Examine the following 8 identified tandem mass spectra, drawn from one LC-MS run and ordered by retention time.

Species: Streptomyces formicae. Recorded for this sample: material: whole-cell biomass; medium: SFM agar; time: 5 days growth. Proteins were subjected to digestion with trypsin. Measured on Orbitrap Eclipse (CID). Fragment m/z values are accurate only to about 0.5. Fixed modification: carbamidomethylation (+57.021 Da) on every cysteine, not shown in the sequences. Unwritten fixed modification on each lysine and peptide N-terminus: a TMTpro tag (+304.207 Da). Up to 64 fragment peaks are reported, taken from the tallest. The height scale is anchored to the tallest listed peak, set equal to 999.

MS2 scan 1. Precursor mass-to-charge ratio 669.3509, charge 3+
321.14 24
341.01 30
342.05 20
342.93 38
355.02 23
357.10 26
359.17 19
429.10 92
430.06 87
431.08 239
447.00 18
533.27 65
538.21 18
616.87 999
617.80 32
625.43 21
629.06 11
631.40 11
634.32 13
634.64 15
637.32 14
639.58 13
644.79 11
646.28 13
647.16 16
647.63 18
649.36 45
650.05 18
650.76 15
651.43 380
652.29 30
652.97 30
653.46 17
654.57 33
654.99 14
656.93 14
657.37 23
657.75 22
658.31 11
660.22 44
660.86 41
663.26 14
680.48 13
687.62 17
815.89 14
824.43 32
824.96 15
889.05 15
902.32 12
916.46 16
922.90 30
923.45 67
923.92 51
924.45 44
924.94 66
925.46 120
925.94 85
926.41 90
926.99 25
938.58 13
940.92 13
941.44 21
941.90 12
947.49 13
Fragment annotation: 429.10 [b2-H2O]; 533.27 [y10²⁺]; 649.36 [b4]; 824.43 [b13²⁺]; 923.45 [b6-H2O]; 941.44 [b6]
Best hit: AATTYETGPSAHRPSR (strong, 90%)
Formula: C79[13C]7H137N25[15N]2O28
Precursor error: +0.3 ppm
Bonds covered: 3 of 15
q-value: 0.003
Order not shown by the fragments: A1-T4, Y5-E6, T7-R13, P14-R16

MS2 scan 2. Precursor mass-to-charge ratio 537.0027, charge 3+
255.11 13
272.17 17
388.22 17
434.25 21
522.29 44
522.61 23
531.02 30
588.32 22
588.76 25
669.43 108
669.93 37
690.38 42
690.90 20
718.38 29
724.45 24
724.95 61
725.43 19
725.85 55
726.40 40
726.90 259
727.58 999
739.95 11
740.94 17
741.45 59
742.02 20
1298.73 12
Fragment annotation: 272.17 [y2]; 434.25 [b1]; 531.02 [parent-H2O³⁺]; 588.76 [y8²⁺]; 669.43 [b7²⁺]; 718.38 [b8²⁺]
Best hit: EGTVTLKPR (strong, 90%)
Formula: C59[13C]14H127N15[15N]4O20
Precursor error: +0.4 ppm
Bonds covered: 3 of 8
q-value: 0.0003
Order not shown by the fragments: G2-K7

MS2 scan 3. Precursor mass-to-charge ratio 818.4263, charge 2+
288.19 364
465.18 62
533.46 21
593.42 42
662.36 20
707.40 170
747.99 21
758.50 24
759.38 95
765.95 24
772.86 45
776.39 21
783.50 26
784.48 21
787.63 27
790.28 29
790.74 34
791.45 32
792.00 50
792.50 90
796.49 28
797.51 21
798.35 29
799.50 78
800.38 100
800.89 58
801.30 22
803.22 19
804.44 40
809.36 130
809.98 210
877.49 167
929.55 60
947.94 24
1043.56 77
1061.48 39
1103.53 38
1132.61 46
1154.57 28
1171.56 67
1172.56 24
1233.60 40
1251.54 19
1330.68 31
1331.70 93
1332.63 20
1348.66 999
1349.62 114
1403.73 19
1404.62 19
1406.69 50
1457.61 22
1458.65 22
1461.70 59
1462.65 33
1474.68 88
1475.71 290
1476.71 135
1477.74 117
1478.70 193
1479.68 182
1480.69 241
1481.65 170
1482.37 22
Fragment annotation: 288.19 [y2]; 593.42 [b2]; 662.36 [y6]; 707.40 [b3]; 759.38 [y7]; 792.50 [a4]; 798.35 [y8-H2O]; 809.36 [parent-H2O²⁺]; 877.49 [b5]; 929.55 [y9]; 1061.48 [b7]; 1132.61 [b8]; 1154.57 [y11-NH3]; 1171.56 [y11]; 1172.56 [y11 iso1]; 1233.60 [b9]; 1330.68 [b10-H2O]; 1331.70 [b10-NH3]; 1332.63 [b10-NH3 iso1]; 1348.66 [b10]; 1349.62 [b10 iso1]; 1461.70 [b11]; 1462.65 [b11 iso1]
Best hit: CQNLGPSATDLR (very strong, 99%)
Formula: C61[13C]7H115N19[15N]2O23S
Precursor error: +0.6 ppm
Bonds covered: 10 of 11
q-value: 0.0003
Order not shown by the fragments: L4-G5

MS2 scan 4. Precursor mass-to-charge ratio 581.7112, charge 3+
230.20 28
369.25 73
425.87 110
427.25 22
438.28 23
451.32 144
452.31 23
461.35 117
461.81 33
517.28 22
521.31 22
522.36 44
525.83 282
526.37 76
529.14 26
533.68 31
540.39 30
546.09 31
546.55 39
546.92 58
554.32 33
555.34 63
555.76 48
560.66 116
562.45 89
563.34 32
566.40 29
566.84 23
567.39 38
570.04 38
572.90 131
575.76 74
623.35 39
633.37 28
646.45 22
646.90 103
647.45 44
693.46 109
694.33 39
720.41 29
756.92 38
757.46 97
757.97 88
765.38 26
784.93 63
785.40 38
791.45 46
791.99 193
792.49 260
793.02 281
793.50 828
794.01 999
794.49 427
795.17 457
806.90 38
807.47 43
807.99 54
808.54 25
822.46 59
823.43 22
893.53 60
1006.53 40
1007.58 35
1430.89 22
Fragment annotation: 369.25 [b1²⁺]; 425.87 [b2²⁺]; 451.32 [y1]; 452.31 [y1 iso1]; 461.35 [b3²⁺]; 525.83 [b4²⁺]; 562.45 [y2-H2O]; 646.90 [b6²⁺]; 693.46 [y3]; 694.33 [y3 iso1]; 822.46 [y4]; 823.43 [y4 iso1]; 893.53 [y5]; 1006.53 [y6]
Best hit: KLAELEK (very strong, 99%)
Formula: C61[13C]21H142N12[15N]6O21
Precursor error: -0.3 ppm
Bonds covered: 5 of 6
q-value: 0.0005
Order not shown by the fragments: L5-E6

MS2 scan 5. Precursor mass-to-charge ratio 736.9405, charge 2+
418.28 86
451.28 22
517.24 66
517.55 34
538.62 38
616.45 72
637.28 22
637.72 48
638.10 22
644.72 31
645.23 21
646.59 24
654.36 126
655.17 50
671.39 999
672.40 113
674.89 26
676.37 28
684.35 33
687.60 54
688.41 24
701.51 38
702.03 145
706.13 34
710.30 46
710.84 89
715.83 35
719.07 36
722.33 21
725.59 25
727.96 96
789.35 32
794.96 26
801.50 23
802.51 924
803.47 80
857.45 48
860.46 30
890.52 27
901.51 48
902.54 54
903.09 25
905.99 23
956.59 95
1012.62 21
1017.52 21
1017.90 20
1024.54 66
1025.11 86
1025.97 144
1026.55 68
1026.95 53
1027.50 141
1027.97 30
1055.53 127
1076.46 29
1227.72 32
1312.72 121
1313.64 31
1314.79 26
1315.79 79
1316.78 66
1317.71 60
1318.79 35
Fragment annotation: 418.28 [b1]; 616.45 [b3]; 654.36 [y7-NH3]; 655.17 [y7-NH3 iso1]; 671.39 [y7]; 672.40 [y7 iso1]; 687.60 [b4]; 688.41 [b4 iso1]; 727.96 [parent-H2O²⁺]; 802.51 [b5]; 803.47 [b5 iso1]; 857.45 [y9]; 956.59 [y10]; 1012.62 [b7]; 1055.53 [y11]
Best hit: LVVADPLGAGTR (very strong, 99%)
Formula: C59[13C]7H114N16[15N]2O19
Precursor error: -1.3 ppm
Bonds covered: 6 of 11
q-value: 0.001
Order not shown by the fragments: P6-L7, G8-R12

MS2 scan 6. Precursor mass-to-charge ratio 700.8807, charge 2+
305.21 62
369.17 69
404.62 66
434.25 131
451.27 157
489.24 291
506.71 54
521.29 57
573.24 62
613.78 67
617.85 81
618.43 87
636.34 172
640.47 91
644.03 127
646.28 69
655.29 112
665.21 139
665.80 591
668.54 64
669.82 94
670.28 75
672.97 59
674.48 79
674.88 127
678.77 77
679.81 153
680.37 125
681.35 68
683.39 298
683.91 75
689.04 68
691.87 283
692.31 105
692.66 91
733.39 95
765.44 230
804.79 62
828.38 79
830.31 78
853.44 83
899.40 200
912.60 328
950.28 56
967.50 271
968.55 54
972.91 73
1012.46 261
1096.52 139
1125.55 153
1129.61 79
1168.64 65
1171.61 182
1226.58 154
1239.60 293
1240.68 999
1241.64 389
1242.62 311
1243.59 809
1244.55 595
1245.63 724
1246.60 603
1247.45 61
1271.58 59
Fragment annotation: 434.25 [b1]; 521.29 [b2]; 573.24 [y5]; 640.47 [a3]; 691.87 [parent-H2O²⁺]; 733.39 [y6]; 828.38 [b4]; 899.40 [b5]; 967.50 [y8]; 968.55 [y8 iso1]; 1012.46 [b6]; 1125.55 [b7]; 1226.58 [b8]
Best hit: ESFCALLTR (strong, 90%)
Formula: C55[13C]7H102N14[15N]2O18S
Precursor error: +1.0 ppm
Bonds covered: 8 of 8
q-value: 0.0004
Order not shown by the fragments: none

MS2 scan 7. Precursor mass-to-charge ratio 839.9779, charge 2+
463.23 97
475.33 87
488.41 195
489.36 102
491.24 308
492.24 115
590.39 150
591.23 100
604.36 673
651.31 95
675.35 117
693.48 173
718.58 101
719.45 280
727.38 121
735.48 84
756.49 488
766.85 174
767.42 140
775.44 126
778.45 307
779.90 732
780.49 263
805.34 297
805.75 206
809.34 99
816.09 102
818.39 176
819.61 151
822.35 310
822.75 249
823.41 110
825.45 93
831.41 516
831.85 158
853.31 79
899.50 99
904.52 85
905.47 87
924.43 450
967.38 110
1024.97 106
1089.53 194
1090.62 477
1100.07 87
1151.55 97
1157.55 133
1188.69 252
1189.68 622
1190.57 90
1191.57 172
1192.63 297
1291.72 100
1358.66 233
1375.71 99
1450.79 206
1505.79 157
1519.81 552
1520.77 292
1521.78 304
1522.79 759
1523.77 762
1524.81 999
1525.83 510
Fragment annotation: 463.23 [a1]; 488.41 [y4]; 491.24 [b1]; 492.24 [b1 iso1]; 590.39 [b2]; 775.44 [y7]; 805.34 [b5]; 904.52 [b6]; 1089.53 [y11]; 1188.69 [y12]; 1191.57 [b9]
Best hit: WVGSAVTGEVTLR (strong, 90%)
Formula: C69[13C]7H124N18[15N]2O22
Precursor error: +2.3 ppm
Bonds covered: 5 of 12
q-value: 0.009
Order not shown by the fragments: G3-A5, T7-E9, V10-R13

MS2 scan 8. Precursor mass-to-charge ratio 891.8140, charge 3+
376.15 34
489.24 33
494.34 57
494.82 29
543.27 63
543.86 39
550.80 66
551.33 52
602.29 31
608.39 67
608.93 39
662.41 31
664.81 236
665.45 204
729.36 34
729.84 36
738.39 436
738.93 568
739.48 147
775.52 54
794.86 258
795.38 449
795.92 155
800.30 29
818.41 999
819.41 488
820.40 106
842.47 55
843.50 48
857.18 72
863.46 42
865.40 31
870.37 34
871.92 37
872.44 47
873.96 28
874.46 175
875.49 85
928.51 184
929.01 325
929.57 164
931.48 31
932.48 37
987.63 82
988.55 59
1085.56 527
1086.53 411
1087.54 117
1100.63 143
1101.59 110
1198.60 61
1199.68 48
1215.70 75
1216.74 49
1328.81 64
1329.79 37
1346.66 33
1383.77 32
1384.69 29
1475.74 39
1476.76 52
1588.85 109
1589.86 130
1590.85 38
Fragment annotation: 543.27 [y10²⁺]; 662.41 [b4]; 738.39 [b11²⁺]; 775.52 [b5]; 795.38 [b12²⁺]; 800.30 [y7-H2O]; 818.41 [y7]; 819.41 [y7 iso1]; 871.92 [b14²⁺]; 874.46 [b6]; 875.49 [b6 iso1]; 929.01 [b15²⁺]; 931.48 [y8]; 987.63 [b7]; 1085.56 [y10]; 1086.53 [y10 iso1]; 1100.63 [b8]; 1101.59 [b8 iso1]; 1198.60 [y11]; 1199.68 [y11 iso1]; 1215.70 [b9]; 1216.74 [b9 iso1]; 1328.81 [b10]; 1329.79 [b10 iso1]; 1475.74 [b11]; 1588.85 [b12]; 1589.86 [b12 iso1]
Best hit: NGADLVLLDLM[+15.9949]LPGLPGTEVCR (very strong, 99%)
Formula: C110[13C]7H198N28[15N]2O36S2
Precursor error: -0.0 ppm
Bonds covered: 11 of 21
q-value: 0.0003
Order not shown by the fragments: N1-D4, P13-G14, P16-R22